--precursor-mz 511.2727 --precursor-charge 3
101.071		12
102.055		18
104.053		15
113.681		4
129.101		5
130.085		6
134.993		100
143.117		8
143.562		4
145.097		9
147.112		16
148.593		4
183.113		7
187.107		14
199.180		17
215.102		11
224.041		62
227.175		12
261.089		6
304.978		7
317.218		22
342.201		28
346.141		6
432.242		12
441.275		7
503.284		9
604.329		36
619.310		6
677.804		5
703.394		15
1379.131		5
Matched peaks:
y1+ 147.112
y3+ 317.218
y4+ 432.242
y5+ 503.284
y6+ 604.329
y7+ 703.394
b2+ 227.175
b3+ 342.201
b4+ 441.275
y1-H2O+ 129.101
y1-NH3+ 130.085
a2+ 199.180
int. DVM 346.141
Imm-Q 101.071
Imm-E 102.055
Imm-M 104.053
Candidates, best first:
1. ILDVMEQVTADGIK, 0.99
Molecular formula: C66H114N16O23S | Precursor mass error: -0.0 ppm | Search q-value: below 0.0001 | Source protein: Probable tartrate dehydrogenase/decarboxylase (ycsA, P42958) | Taxon: Bacillus subtilis | Order not shown by the fragments: M5-Q7, G12-I13

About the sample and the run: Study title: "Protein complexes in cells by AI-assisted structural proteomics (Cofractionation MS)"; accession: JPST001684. The specimen is from Bacillus subtilis subsp. subtilis str. 168. Sample conditions: strain: 168. Proteolytic enzyme: trypsin. What were the spectra measured on? Q Exactive.